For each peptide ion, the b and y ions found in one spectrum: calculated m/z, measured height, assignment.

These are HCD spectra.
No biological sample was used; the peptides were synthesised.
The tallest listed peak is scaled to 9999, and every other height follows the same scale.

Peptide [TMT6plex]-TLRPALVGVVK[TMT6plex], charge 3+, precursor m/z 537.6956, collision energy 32
238.176,300 [y2++]
300.705,3601 [b3++]
376.276,5000 [y1]
384.750,1100 [b5++]
441.292,2099 [b6++]
475.344,6801 [y2]
490.826,3701 [b7++]
506.342,500 [y8++]
519.337,2600 [b8++]
568.871,4199 [b9++]
574.413,1800 [y3]
600.403,900 [b3]
618.406,2600 [b10++]
631.434,9999 [y4]
640.934,1100 [y10++]
730.502,3899 [y5]
843.586,1200 [y6]
881.577,700 [b6]
980.645,800 [b7]
1011.676,1600 [y8]
1037.667,800 [b8]
1136.735,800 [b9]

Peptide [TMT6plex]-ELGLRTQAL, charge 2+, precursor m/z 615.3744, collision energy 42
132.102,2700 [y1]
203.139,1400 [y2]
359.213,7699 [b1]
399.755,2700 [b5++]
432.245,200 [y4]
450.279,700 [b6++]
472.297,3601 [b2]
514.309,1600 [b7++]
529.318,9999 [b3]
549.827,900 [b8++]
588.346,800 [y5]
642.402,5898 [b4]
701.430,400 [y6]
758.452,3401 [y7]
871.536,4799 [y8]
899.551,500 [b6]

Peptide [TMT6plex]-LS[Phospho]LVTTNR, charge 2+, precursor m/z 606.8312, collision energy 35
175.119,9999 [y1]
289.162,1800 [y2]
343.254,9799 [b1]
390.210,2400 [y3]
491.257,7099 [y4]
510.253,1899 [b2]
590.326,3899 [y5]
623.337,900 [b3]
703.410,8398 [y6]
722.405,2600 [b4]
870.408,600 [y7]

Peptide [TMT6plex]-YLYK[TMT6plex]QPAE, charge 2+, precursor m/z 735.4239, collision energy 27
316.150,1800 [y3]
393.234,2700 [b1]
444.209,500 [y4]
506.318,1700 [b2]
513.823,1700 [b4++]
577.852,9999 [b5++]
626.379,400 [b6++]
661.897,6000 [b7++]
669.381,1100 [b3]
801.467,1000 [y5]
964.530,1800 [y6]
1026.639,500 [b4]
1077.614,1700 [y7]
1154.697,1100 [b5]

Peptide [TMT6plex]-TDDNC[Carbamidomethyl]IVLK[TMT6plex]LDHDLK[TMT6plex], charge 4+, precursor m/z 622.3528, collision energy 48
331.218,2199 [b1]
371.226,700 [y4++]
376.276,5097 [y1]
446.245,5200 [b2]
489.360,6201 [y2]
561.272,9999 [b3]
604.387,2700 [y3]
663.911,500 [y7++]
675.315,5698 [b4]
720.453,400 [y8++]
741.446,1700 [y4]
759.424,100 [b9++]
769.987,300 [y9++]
826.529,100 [y10++]
835.345,2800 [b5]
856.473,500 [y5]
948.429,600 [b6]
969.557,300 [y6]
1047.498,200 [b7]

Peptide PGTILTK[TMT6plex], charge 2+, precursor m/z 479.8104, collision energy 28
155.081,1700 [b2]
256.129,4299 [b3]
369.213,2199 [b4]
376.276,3798 [y1]
477.323,9999 [y2]
482.297,1100 [b5]
590.407,9501 [y3]
703.492,2199 [y4]
861.561,1200 [y6]

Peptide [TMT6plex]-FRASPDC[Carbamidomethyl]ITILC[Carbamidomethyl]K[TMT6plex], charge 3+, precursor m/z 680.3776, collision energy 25
268.657,400 [y2++]
325.199,1600 [y3++]
346.208,300 [b4++]
376.276,3300 [y1]
381.741,500 [y4++]
432.265,500 [y5++]
452.248,9999 [b6++]
532.263,1500 [b7++]
536.306,7699 [y2]
588.805,3401 [b8++]
604.377,600 [b3]
639.329,6098 [b9++]
649.390,7900 [y3]
674.862,400 [y9++]
695.871,8100 [b10++]
752.413,7001 [b11++]
762.474,2400 [y4]
832.429,1300 [b12++]
863.522,3000 [y5]
976.606,300 [y6]
1063.519,200 [b7]
1136.637,4099 [y7]
1176.603,900 [b8]
1277.651,900 [b9]
1390.735,600 [b10]

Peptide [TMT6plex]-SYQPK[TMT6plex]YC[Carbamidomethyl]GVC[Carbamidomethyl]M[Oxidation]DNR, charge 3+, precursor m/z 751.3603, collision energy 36
175.119,1400 [y1]
289.162,9999 [y2]
317.202,1200 [b1]
404.189,300 [y3]
480.266,1200 [b2]
531.821,1700 [b5++]
608.324,2900 [b3]
613.353,1000 [b6++]
693.368,1100 [b7++]
721.879,1300 [b8++]
771.413,1899 [b9++]
822.878,600 [y11++]
851.428,1000 [b10++]
867.345,200 [y7]
968.439,200 [y13++]
982.459,800 [b12++]
1027.375,200 [y8]
1039.481,300 [b13++]
1062.635,100 [b5]
1190.439,200 [y9]